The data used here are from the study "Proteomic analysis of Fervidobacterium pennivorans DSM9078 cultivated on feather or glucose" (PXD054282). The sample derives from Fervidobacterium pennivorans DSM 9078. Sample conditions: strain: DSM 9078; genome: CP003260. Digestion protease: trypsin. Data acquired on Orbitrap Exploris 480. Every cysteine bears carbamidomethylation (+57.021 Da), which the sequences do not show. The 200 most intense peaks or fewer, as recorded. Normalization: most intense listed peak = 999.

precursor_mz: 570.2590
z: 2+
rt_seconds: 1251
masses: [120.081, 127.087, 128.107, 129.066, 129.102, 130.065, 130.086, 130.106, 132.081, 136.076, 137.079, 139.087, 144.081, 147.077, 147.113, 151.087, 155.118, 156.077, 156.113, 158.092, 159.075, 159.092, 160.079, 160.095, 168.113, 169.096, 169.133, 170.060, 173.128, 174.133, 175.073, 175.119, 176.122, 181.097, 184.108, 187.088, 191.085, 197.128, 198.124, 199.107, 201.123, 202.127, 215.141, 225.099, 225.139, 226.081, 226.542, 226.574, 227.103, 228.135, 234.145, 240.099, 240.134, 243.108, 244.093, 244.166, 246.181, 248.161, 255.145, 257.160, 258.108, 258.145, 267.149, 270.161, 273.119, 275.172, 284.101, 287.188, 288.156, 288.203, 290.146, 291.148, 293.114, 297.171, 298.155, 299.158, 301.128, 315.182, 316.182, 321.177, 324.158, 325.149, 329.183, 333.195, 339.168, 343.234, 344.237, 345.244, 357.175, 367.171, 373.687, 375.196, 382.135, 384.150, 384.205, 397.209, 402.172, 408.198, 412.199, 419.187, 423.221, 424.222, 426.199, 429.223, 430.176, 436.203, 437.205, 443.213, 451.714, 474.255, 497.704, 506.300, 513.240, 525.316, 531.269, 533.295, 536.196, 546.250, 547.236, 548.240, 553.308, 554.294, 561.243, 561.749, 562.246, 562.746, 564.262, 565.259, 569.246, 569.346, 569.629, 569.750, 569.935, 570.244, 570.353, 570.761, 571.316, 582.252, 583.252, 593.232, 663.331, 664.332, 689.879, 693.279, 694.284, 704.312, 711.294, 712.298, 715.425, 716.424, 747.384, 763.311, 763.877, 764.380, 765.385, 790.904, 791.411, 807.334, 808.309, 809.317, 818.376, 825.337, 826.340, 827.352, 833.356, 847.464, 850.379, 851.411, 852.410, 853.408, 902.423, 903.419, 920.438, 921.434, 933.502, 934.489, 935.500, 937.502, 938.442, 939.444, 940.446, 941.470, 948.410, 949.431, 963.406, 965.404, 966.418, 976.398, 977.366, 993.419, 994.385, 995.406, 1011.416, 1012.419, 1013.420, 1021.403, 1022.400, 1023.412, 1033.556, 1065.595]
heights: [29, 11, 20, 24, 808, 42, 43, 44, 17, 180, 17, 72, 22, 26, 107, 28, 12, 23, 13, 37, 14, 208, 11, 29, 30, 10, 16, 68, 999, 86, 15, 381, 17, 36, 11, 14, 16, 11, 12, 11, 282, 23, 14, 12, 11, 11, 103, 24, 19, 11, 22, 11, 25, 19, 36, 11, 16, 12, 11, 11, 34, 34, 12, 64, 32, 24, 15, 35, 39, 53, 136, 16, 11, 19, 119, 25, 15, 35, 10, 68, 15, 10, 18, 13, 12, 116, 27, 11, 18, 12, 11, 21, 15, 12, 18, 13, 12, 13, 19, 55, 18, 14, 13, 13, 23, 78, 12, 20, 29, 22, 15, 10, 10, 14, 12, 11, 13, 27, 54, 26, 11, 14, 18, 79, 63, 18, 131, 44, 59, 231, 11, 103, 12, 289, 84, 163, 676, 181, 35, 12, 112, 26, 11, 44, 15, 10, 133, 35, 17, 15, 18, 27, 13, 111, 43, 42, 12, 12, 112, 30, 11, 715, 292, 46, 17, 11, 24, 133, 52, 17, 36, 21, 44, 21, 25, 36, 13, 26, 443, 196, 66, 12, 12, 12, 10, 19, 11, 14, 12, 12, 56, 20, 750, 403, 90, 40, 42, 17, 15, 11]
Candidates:
- KWNEYEDR (confidence 0.99)
PTMs: none
Elemental formula: C50H70N14O17
Bonds covered: 7 of 7
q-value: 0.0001
Protein match: Cytosine deaminase-like metal-dependent hydrolase (Ferpe_0759, H9UBI4)
Residues: 160-167
Taxon: Fervidobacterium pennivorans
Residues the ladder does not order: none
Identified fragments: y1+ = 175.119 | y2+ = 290.146 | y3+ = 419.187 | y4+ = 582.252 | y5+ = 711.294 | y6+ = 825.337 | y7+ = 1011.416 | b2+ = 315.182 | b3+ = 429.223 | b6+ = 850.379 | b7+ = 965.404 | y1-NH3+ = 158.092 | y2-NH3+ = 273.119 | y5-H2O+ = 693.279 | y6-H2O+ = 807.334 | y6-NH3+ = 808.309 | y7-NH3+ = 994.385 | b2-H2O+ = 297.171 | b2-NH3+ = 298.155 | b3-NH3+ = 412.199 | a2+ = 287.188 | precursor-NH3++ = 561.749 | internal NEYE = 536.196 | internal WNEY = 593.232 | imm. Y = 136.076 | imm. W = 159.092 | imm. Y isotope = 137.079 | imm. W isotope = 160.095 | y1+ isotope = 176.122 | y2+ isotope = 291.148 | b2-NH3+ isotope = 299.158 | precursor-NH3++ isotope = 562.246 | precursor-NH3++ 2nd isotope = 562.746 | y4+ isotope = 583.252 | y5-H2O+ isotope = 694.284 | y5+ isotope = 712.298 | y6-NH3+ isotope = 809.317 | y6+ isotope = 826.340 | y7+ isotope = 1012.419 | y7+ 2nd isotope = 1013.420